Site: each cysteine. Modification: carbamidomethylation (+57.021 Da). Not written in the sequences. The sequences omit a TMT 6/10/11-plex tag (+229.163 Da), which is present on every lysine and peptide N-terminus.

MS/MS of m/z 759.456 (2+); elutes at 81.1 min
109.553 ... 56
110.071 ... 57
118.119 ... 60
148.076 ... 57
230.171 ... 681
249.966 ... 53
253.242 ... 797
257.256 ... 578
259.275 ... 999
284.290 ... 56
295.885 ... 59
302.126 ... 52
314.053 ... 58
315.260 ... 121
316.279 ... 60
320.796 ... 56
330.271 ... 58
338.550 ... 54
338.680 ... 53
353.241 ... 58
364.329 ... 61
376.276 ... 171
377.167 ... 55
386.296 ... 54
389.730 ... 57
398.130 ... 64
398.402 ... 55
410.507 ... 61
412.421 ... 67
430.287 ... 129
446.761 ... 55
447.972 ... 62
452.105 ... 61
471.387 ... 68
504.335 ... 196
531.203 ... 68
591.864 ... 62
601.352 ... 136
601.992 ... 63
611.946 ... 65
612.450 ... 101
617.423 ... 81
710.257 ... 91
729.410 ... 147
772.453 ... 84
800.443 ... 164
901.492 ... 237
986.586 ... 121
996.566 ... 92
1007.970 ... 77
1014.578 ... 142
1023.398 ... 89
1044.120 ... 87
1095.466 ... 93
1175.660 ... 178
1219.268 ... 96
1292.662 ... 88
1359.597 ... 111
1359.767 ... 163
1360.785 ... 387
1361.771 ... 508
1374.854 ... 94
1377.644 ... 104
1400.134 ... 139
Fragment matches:
- 376.28: y1 +K
- 504.34: y2 +Q
- 617.42: y3 +I
- 1175.66: y9
- 430.29: b2 +IS
- 601.35: b4 +GN
- 729.41: b5 +Q
- 800.44: b6 +A
- 901.49: b7 +T
- 1014.58: b8 +I
- 996.57: b8-H2O
- 315.26: a1
- 772.45: a6
- 986.59: a8
- 230.17: intact tag
Best match: ISGNQATIQK
Match confidence: 99%
Mods: only the fixed ones
Monoisotopic mass: 1516.8979 Da
Bonds covered: 8 of 9
Source protein: Rho GTPase-activating protein 12/27 (MGAL_10B013396, A0A8B6CZZ7)
Position in protein: 9-18
Protein's organism: Mytilus galloprovincialis
Precursor neutral mass: 1516.897 Da
Order taken from the database: G3-N4

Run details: Biological source: Mytilus galloprovincialis. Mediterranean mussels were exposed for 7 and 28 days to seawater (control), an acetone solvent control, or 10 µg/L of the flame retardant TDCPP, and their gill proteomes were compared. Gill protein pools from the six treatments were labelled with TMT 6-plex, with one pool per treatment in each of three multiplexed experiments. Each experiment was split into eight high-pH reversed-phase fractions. The sample: run type: fraction series; material: gills; mixed conditions: control, solvent control (acetone) and TDCPP 10 µg/L at 7 and 28 days; extract: high pH reversed-phase peptide fraction; fraction: fraction 6. The proteins were cleaved with trypsin. MS instrument: LTQ Orbitrap Elite.